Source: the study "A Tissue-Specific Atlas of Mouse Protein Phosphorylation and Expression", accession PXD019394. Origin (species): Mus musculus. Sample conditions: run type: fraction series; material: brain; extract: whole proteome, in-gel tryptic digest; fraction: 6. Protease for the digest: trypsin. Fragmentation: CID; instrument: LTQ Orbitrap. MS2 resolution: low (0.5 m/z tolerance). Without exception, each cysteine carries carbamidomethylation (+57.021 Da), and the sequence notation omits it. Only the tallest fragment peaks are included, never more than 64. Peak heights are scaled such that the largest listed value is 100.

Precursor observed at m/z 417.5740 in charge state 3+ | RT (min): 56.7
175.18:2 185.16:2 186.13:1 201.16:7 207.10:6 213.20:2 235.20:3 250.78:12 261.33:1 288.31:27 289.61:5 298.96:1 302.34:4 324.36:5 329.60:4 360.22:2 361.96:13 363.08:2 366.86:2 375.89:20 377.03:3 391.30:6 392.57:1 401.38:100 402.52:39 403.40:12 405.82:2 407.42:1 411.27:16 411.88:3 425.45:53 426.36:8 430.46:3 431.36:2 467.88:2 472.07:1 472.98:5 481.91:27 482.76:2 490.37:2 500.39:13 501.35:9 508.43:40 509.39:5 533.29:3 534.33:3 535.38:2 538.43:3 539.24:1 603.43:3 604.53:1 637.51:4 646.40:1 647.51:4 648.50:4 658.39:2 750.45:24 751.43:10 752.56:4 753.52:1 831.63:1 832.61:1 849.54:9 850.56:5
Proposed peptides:
#1 SFRPDFVLIR via the M+1 peak 90%
#2 LWTVFLGKMR 5%
Backbone bonds with an ion: 7 of 9
Measured neutral mass: 1249.700 Da (M+1 peak)
Order not shown by the fragments: S1-F2, P4-D5
Ions assigned (best match): 207.10 -> a2, 235.20 -> b2, 250.78 -> y4(2+), 288.31 -> y2, 302.34 -> b5(2+), 324.36 -> y5(2+), 375.89 -> b6(2+), 391.30 -> b3, 401.38 -> y3, 411.27 -> p-H2O(3+), 425.45 -> b7(2+), 430.46 -> y7(2+), 481.91 -> b8(2+), 500.39 -> y4, 508.43 -> y8(2+), 538.43 -> b9(2+), 603.43 -> b5, 604.53 -> b5 M+1, 647.51 -> y5, 750.45 -> b6, 751.43 -> b6 M+1, 849.54 -> b7, 850.56 -> b7 M+1